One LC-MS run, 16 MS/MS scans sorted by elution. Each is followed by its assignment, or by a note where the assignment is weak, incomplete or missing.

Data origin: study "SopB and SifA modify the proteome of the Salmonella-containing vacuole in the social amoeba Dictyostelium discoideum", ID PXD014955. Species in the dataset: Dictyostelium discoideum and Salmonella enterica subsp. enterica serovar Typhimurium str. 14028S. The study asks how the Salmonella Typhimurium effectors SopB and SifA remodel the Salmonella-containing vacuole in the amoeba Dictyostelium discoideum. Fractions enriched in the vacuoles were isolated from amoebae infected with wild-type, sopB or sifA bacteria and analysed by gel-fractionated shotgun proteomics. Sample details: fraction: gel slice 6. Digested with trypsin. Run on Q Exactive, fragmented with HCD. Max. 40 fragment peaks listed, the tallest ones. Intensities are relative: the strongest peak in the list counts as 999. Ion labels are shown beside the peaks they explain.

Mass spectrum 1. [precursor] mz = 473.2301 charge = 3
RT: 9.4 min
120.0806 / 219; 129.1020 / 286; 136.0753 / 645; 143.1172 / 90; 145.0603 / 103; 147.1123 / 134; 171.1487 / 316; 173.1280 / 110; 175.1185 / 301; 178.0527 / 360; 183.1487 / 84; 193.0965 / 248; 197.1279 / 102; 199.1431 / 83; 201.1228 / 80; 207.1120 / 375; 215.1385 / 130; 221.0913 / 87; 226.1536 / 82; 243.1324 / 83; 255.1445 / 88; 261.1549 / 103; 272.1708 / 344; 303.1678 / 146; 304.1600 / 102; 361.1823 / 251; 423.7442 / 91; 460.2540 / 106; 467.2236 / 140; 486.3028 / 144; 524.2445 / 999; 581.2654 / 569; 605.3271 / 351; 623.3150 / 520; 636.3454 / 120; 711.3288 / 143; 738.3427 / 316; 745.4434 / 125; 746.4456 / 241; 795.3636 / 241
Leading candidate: no reliable match

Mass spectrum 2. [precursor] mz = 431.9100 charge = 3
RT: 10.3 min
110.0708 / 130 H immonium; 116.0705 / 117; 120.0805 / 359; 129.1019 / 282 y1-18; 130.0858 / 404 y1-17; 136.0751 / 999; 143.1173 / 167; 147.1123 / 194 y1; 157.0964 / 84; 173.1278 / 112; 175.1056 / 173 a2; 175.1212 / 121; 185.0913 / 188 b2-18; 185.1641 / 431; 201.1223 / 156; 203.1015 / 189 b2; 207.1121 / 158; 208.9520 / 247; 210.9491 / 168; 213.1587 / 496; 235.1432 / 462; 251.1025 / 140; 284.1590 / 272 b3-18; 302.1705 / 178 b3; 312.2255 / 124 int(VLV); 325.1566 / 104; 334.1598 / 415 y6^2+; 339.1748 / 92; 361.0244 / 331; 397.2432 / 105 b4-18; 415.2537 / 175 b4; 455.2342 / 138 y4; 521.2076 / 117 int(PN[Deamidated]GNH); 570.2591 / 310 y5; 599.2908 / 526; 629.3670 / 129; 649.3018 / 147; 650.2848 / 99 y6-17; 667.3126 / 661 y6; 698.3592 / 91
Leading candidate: TTVLVLPN[Deamidated]GNHK
P(correct): 98%
Precursor mass error: -0.5 ppm; Share of listed intensity explained: 42%

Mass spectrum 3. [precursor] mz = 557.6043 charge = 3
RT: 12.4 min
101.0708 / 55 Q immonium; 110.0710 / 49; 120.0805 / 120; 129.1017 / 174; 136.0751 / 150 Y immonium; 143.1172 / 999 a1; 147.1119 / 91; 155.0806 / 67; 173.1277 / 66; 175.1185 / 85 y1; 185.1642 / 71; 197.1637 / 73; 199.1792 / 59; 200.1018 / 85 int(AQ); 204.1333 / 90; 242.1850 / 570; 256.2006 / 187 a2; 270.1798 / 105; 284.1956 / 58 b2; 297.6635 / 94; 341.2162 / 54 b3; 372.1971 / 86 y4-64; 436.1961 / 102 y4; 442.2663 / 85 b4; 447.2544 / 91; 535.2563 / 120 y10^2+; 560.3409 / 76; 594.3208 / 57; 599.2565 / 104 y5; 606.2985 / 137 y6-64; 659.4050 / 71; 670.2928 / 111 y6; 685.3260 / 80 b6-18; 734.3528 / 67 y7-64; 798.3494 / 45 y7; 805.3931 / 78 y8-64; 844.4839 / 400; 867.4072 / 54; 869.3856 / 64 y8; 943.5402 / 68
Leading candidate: [Carbamidomethyl]-IIGTC[Carbamidomethyl]TVAQAYGGM[Oxidation]R
P(correct): 70%

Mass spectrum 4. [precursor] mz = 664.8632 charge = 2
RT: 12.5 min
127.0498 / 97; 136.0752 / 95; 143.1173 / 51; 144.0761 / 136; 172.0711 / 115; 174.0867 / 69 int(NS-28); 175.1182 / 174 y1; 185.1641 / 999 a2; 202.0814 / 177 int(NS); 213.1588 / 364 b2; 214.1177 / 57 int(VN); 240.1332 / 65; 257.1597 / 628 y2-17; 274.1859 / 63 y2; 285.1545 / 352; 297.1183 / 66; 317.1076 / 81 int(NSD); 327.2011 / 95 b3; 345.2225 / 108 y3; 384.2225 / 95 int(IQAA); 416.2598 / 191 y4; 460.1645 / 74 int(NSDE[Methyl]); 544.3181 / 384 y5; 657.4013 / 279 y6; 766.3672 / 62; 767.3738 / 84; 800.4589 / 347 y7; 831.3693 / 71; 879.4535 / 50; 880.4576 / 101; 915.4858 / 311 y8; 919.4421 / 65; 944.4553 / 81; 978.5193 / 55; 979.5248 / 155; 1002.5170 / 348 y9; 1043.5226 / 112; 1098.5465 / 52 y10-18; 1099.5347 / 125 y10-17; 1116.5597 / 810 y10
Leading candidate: LVNSDE[Methyl]IQAAVR
P(correct): 90%
Precursor mass error: +1.7 ppm; Share of listed intensity explained: 76%

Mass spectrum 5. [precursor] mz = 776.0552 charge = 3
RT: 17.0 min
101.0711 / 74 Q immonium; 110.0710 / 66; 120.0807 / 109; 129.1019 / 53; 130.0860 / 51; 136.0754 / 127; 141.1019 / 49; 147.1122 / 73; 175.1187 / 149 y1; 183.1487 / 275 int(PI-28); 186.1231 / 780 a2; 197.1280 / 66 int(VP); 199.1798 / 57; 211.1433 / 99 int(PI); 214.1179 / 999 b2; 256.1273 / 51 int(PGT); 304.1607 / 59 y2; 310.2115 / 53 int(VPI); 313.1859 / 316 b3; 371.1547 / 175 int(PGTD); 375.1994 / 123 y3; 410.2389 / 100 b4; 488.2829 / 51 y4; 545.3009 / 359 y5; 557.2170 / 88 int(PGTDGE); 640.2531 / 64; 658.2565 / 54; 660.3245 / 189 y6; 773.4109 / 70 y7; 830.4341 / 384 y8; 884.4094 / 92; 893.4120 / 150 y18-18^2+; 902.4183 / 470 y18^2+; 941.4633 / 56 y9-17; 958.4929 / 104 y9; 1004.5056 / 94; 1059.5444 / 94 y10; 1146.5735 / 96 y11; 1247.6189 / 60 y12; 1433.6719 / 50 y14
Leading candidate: [Carbamidomethyl]-GVVPIPGTDGETSTQGLDGLAER
P(correct): 75%

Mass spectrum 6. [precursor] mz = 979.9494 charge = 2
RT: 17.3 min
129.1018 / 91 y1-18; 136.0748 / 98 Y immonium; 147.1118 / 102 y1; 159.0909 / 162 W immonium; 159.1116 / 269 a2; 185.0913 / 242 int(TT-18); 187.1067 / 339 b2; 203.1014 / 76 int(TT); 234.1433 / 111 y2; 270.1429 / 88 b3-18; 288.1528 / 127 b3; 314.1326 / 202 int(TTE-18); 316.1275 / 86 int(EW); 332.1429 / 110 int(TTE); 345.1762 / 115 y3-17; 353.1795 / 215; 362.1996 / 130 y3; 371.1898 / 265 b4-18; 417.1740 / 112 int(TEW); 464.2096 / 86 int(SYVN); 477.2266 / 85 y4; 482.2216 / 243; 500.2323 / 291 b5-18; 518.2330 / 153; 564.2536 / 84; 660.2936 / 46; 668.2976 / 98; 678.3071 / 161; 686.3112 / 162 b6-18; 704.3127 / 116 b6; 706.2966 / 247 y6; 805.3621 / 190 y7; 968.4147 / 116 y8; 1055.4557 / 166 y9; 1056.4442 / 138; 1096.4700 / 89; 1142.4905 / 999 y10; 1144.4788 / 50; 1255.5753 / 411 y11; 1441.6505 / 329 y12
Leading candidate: SVTTEWISSYVNS[Formyl]DQSK
P(correct): 55%

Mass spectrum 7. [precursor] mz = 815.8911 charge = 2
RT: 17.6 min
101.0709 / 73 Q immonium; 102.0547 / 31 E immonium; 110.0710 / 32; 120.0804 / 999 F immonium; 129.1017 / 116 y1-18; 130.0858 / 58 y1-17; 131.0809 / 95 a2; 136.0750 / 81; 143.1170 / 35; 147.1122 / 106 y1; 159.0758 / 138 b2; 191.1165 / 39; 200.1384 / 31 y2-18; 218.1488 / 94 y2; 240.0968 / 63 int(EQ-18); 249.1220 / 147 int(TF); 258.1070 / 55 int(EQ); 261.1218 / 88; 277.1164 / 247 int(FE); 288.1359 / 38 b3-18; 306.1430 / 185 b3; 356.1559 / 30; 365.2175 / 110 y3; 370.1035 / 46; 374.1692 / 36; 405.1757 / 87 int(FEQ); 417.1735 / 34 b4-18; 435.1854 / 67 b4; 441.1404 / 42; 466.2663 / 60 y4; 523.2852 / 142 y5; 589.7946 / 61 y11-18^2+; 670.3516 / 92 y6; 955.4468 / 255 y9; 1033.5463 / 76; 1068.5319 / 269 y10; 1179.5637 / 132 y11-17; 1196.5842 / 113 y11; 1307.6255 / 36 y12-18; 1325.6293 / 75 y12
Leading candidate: SAFEQLD[Dehydrated]STFGTFAK
P(correct): 60%
Not ruled out: SAFEQLDST[Dehydrated]FGTFAK (15%); SAFEQLDS[Dehydrated]TFGTFAK (15%)
Same sequence; the site is what is uncertain.

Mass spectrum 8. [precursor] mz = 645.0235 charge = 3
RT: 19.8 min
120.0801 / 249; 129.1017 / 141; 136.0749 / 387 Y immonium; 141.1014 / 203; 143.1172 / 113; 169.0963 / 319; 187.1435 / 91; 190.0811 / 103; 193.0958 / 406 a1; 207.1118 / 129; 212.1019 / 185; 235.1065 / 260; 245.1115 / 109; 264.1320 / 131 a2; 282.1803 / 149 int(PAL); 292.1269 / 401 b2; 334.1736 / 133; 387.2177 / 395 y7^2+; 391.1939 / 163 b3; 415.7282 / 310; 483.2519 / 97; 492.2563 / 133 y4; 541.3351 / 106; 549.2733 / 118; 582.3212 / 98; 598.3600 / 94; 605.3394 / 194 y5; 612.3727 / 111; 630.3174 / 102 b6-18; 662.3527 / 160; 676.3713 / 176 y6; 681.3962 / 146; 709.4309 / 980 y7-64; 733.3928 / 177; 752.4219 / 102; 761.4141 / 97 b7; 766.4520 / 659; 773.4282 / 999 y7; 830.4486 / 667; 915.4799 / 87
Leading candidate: [Carbamidomethyl]-YAVVSALAASAVPALVM[Oxidation]AR
P(correct): 35%

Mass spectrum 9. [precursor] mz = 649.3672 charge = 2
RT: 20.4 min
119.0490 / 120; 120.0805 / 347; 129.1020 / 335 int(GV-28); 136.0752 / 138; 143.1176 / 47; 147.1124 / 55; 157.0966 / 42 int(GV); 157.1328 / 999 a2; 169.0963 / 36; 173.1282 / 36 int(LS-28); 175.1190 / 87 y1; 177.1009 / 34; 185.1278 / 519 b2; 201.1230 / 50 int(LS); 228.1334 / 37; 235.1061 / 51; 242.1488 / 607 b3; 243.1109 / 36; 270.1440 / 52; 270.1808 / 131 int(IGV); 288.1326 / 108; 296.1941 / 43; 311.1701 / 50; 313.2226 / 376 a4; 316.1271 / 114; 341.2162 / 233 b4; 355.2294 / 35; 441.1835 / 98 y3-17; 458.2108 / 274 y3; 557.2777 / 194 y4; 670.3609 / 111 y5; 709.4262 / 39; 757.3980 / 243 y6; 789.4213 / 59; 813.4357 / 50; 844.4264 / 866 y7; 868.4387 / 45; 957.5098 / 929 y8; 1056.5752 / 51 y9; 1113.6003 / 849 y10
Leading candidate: AIGVLSSLVWD[Dehydrated]R
P(correct): 90%
Precursor mass error: +0.6 ppm; Share of listed intensity explained: 82%

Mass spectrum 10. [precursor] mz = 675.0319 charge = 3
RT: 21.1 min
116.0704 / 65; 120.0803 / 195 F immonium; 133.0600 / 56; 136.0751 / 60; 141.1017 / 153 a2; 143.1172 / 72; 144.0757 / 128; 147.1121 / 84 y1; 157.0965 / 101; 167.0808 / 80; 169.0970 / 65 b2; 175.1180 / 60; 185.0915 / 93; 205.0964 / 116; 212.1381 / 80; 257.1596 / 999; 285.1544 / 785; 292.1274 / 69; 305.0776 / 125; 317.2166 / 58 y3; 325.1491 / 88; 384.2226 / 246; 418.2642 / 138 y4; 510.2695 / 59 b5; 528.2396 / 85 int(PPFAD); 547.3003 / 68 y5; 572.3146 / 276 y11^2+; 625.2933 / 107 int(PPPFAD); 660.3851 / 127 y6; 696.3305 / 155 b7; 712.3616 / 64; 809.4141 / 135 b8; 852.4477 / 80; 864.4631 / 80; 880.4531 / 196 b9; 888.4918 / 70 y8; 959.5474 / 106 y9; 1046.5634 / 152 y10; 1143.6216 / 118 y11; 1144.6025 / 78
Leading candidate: APPPFADLAPSAS[Formyl]ILETGIK
P(correct): 85%
Precursor mass error: +3.2 ppm; Share of listed intensity explained: 40%

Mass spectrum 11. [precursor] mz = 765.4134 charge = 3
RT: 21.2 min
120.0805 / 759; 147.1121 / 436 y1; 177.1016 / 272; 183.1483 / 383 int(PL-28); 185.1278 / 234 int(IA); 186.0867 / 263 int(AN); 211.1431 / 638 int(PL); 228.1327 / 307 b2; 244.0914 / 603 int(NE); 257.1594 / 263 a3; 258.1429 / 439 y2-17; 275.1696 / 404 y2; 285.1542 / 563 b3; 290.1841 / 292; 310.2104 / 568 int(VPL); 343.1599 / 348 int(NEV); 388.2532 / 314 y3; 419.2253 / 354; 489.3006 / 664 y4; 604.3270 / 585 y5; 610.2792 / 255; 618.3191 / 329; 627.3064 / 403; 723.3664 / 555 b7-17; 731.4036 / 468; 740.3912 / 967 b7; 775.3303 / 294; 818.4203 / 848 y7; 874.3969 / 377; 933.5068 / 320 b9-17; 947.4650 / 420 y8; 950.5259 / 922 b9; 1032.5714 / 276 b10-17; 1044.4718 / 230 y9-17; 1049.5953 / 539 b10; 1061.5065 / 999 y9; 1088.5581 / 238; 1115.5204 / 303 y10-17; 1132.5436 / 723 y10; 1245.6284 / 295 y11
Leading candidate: INGINEVPLVIANES[Formyl]VDTLQK
P(correct): 90%
Precursor mass error: +0.8 ppm; Share of listed intensity explained: 78%

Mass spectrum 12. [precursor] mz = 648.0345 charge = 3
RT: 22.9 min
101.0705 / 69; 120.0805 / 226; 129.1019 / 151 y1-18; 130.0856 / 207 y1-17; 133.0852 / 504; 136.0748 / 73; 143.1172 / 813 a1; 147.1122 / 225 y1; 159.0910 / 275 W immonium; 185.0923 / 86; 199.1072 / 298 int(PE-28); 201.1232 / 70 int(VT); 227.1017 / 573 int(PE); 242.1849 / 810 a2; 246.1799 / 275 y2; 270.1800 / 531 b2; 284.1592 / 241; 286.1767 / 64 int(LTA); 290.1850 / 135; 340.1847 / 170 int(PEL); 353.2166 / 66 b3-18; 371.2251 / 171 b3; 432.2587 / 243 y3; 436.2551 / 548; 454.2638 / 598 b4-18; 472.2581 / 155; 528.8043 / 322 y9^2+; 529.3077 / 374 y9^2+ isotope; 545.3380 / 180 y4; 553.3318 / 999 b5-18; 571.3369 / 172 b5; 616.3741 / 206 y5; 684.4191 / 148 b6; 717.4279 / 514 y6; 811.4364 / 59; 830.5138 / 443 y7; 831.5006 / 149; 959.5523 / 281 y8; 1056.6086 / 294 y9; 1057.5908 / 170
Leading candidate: [Carbamidomethyl]-LVTTVLSDPELTALWVK
P(correct): 75%

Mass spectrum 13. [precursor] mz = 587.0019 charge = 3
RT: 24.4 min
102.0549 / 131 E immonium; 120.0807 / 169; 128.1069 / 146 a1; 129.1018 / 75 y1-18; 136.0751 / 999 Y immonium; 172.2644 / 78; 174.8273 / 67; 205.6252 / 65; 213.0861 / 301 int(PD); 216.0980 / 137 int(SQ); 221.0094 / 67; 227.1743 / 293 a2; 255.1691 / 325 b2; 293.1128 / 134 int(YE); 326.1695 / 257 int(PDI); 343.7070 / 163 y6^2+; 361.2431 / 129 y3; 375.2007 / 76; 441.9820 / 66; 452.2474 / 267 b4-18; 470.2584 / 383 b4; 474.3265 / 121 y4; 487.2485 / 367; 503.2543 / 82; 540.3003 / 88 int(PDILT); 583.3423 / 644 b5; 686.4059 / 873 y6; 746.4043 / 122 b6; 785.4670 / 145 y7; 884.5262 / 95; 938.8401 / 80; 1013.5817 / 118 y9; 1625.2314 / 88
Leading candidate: [Acetyl]-LVSQIYEVVPDILTK
P(correct): 90%
Precursor mass error: +1.3 ppm; Share of listed intensity explained: 82%

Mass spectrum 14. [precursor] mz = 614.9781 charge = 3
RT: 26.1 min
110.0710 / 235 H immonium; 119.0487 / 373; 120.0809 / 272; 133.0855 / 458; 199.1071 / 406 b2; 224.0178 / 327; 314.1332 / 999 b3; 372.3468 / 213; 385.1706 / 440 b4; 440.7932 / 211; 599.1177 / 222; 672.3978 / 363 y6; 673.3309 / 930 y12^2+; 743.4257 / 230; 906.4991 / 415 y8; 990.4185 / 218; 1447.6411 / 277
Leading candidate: [Formyl]-VADAIC[Carbamidomethyl]AAHYALEAALR
P(correct): 40%

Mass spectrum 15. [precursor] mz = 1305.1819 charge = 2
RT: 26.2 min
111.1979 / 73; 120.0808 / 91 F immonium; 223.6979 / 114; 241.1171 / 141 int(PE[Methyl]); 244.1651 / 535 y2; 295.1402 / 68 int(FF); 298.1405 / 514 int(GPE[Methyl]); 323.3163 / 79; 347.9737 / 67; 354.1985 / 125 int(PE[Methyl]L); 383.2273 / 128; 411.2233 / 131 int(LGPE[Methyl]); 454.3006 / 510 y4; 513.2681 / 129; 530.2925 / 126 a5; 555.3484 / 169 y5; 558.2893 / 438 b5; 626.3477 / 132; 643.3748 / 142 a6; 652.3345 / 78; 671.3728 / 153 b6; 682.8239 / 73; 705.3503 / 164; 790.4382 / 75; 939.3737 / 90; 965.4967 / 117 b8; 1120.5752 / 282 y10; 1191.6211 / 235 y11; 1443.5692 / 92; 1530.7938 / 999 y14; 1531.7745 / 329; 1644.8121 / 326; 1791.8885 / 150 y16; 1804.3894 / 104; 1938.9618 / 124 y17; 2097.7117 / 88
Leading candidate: FLGPE[Methyl]LFFNPEIASSDYLTPLPK
P(correct): 35%

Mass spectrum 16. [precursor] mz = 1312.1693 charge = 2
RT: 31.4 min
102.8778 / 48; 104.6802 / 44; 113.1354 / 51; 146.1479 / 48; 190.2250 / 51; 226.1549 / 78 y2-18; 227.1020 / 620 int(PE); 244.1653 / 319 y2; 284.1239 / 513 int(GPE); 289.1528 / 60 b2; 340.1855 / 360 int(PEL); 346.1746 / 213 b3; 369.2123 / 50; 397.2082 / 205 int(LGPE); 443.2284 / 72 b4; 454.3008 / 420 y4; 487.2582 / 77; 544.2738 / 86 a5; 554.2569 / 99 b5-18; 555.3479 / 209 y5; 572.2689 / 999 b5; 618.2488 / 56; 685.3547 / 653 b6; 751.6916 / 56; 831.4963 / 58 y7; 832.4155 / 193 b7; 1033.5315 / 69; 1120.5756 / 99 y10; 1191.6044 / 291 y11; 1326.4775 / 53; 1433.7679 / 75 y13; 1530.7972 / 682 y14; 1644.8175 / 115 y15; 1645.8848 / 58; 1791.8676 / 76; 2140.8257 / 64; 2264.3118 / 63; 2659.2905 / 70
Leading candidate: [Formyl]-FLGPELFFNPEIASSDYLTPLPK
P(correct): 90%
Precursor mass error: -0.7 ppm; Share of listed intensity explained: 87%